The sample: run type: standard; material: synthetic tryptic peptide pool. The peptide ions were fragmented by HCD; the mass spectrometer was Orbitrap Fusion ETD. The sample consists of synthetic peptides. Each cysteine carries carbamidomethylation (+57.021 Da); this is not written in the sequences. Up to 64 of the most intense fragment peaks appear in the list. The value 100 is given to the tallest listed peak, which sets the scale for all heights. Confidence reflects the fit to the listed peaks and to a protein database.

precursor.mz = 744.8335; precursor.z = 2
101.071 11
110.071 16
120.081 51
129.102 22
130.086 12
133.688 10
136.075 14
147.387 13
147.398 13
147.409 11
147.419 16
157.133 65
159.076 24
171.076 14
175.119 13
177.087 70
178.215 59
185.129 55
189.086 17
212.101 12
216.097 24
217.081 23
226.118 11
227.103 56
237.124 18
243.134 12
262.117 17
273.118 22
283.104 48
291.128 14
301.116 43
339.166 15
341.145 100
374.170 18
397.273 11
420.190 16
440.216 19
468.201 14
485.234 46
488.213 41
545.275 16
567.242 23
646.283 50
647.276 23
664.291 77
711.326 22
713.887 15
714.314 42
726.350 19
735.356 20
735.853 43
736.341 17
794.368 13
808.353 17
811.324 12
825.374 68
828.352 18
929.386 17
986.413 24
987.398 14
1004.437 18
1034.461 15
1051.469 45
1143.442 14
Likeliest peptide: ALEGNPENPEFNTG [confident]
Modifications: none; Formula: C63H93N17O25; Calculated mass: 1487.6529 Da; Error: -0.3 ppm; Explained intensity: 68%; Bonds covered: 8 of 13; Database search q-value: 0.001; Neutral mass: 1487.652 Da; Termini: one end was not made by the enzyme; Stretches of unproven order: A1-L2, E3-N5, P6-E7, T13-G14
Matched peaks: 341.145 = NPE internal; 664.291 = y6; 177.087 = y2; 825.374 = b8; 157.133 = a2; 227.103 = PE internal; 185.129 = b2; 120.081 = immonium F; 646.283 = y6-H2O; 283.104 = EGN-H2O internal; 485.234 = b5; 1051.469 = b10; 301.116 = EGN internal; 714.314 = PENPEF internal; 488.213 = NPEF internal; 986.413 = y9-H2O; 216.097 = NT internal; 159.076 = y2-H2O; 567.242 = y5; 647.276 = y6-NH3; 711.326 = b7; 273.118 = y3-H2O; 374.170 = PEF internal; 1004.437 = y9; 808.353 = b8-NH3; 262.117 = FN internal; 420.190 = y4-H2O; 291.128 = y3; 468.201 = b5-NH3; 987.398 = y9-NH3; 212.101 = NP internal; 243.134 = LE internal